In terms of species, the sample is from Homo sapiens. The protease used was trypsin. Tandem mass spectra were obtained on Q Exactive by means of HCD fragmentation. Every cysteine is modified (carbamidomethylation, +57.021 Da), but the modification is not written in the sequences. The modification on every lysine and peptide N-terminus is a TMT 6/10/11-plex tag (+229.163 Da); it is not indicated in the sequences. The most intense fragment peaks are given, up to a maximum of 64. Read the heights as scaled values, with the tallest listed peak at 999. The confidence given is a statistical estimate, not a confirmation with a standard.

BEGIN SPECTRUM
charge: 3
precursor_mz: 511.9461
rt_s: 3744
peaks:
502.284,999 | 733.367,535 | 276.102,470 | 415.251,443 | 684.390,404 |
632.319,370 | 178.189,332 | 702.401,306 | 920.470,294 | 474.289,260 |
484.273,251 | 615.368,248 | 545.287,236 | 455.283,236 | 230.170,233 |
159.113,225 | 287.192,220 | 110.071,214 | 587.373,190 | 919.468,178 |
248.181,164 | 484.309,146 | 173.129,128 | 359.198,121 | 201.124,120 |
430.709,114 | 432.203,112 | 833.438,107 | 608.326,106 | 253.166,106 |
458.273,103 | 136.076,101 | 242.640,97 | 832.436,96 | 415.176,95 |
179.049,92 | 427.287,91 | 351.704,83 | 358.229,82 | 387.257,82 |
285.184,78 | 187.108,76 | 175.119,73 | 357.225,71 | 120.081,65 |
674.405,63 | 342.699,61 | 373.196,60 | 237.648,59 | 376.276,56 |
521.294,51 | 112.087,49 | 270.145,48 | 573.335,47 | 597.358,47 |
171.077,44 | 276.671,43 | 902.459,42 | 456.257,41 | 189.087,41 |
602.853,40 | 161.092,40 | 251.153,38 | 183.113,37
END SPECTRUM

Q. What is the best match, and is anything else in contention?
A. GQSISVTSIRPC
Est. probability: 99%
Alternatives: -

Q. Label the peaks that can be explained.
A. {"502.28": "b3", "733.37": "y6", "276.10": "y2", "415.25": "b2", "684.39": "b5-H2O", "632.32": "y5", "702.40": "b5", "474.29": "a3", "484.27": "b3-H2O", "615.37": "b4", "545.29": "y4", "230.17": "tag ion", "159.11": "int SV-CO", "287.19": "b1", "587.37": "a4", "919.47": "y8", "173.13": "int SI-CO", "201.12": "int SI", "432.20": "y3", "458.27": "int TSIR", "832.44": "y7", "415.18": "y3-NH3", "179.05": "y1", "387.26": "a2", "187.11": "int SV", "357.23": "int SIR", "674.41": "a5", "112.09": "R-NH3 immonium", "597.36": "b4-H2O", "171.08": "int TS-H2O", "189.09": "int TS", "161.09": "int TS-CO", "183.11": "int SI-H2O"}

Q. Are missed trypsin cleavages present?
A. None.

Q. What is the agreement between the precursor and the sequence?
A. The mass error is -1.2 ppm, as the calculated m/z is 511.9467.

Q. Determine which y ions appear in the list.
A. y1, y2, y3, y4, y5, y6, y7 and y8.

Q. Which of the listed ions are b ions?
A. b1, b2, b3, b4 and b5.